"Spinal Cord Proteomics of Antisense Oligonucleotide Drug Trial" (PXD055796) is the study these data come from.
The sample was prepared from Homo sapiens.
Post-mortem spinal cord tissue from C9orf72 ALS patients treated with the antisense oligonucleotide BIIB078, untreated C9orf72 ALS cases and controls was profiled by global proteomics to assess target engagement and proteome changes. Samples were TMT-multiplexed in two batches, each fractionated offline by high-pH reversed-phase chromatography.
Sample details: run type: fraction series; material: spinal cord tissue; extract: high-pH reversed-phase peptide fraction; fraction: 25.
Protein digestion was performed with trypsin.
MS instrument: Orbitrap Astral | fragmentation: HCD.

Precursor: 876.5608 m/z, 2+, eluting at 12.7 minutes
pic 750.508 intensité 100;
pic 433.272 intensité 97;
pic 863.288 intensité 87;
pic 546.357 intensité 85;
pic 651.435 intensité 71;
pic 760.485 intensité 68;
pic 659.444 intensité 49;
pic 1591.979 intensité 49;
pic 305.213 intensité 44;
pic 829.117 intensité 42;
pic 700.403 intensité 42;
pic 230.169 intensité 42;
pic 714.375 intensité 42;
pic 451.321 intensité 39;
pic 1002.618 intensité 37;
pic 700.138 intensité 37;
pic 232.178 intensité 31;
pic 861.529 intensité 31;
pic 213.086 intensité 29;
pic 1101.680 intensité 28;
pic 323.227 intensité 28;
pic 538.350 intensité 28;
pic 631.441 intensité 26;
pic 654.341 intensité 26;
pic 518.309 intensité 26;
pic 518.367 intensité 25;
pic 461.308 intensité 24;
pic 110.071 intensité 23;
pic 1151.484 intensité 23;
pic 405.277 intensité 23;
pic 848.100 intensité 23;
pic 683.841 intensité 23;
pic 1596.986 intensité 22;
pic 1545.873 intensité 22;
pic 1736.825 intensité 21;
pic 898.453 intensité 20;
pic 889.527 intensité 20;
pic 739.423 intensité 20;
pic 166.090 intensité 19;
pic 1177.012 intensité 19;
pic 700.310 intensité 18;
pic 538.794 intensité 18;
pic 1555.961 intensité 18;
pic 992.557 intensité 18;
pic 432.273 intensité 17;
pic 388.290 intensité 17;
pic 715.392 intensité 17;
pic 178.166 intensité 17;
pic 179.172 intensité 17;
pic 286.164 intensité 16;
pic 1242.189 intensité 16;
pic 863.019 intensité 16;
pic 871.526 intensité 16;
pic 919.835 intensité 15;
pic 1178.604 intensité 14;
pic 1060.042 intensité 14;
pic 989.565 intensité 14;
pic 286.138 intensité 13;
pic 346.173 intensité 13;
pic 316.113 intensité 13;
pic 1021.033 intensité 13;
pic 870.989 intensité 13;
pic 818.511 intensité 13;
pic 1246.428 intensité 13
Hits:
- (tmtpro)-QLITELVISK(tmtpro), probability 0.99
Formula: C68[13C]14H144N14[15N]4O22
Theoretical neutral mass: 1751.1054 Da
Explained intensity: 40%
Bonds covered: 9 of 9
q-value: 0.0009
Precursor neutral mass: 1751.107 Da
Stretches of unproven order: none
Fragment ions:
y1	451.321
y2	538.350
y3	651.435
y4	750.508
b1	433.272
b2	546.357
b3	659.444
b4	760.485
b5	889.527
b6	1002.618
b7	1101.680
b5-H2O	871.526
a1	405.277
a2	518.367
a3	631.441
intact tag	305.213